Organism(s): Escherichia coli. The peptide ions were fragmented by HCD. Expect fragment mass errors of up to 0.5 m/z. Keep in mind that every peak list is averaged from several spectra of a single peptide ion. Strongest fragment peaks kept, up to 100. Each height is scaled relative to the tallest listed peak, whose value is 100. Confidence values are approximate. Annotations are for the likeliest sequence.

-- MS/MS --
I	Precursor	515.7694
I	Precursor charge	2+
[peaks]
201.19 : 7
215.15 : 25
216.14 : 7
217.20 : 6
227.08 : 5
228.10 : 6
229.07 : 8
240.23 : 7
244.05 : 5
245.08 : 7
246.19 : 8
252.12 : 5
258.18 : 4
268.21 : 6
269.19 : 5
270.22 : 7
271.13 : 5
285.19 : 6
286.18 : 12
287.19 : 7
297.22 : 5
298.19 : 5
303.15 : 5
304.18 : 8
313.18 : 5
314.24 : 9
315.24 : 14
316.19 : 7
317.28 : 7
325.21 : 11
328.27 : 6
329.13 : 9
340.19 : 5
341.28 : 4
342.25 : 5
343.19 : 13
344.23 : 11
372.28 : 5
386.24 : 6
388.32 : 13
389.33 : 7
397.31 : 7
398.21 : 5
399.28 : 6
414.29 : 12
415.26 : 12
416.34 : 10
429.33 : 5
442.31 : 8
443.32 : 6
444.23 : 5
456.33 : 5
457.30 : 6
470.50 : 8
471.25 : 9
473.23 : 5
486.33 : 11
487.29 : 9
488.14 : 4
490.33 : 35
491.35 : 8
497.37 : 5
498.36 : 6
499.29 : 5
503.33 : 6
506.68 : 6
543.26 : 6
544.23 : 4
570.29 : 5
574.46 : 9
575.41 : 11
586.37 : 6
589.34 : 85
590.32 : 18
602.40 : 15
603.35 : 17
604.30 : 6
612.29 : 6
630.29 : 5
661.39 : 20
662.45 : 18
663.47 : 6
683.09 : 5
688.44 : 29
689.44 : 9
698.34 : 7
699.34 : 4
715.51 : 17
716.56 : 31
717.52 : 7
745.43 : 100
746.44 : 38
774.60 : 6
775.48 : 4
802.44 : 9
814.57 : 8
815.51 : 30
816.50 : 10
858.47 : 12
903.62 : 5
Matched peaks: 304.18 y2, 490.33 y3, 589.34 y4, 688.44 y5, 745.43 y6, 858.47 y7, 286.18 b3, 343.19 b4, 442.31 b5, 473.23 y3-NH3, 268.21 b3-H2O, 325.21 b4-H2O, 258.18 a3, 315.24 a4, 414.29 a5, 491.35 y3 iso1, 590.32 y4 iso1, 689.44 y5 iso1, 746.44 y6 iso1
Rank 1: GDLGVVWER
Reliability: 0.99
Also possible: none close
Elemental formula: C46H71N13O14; Calculated mass: 1029.5243 Da; Cleavages seen: 6 of 8; Taxon: Escherichia coli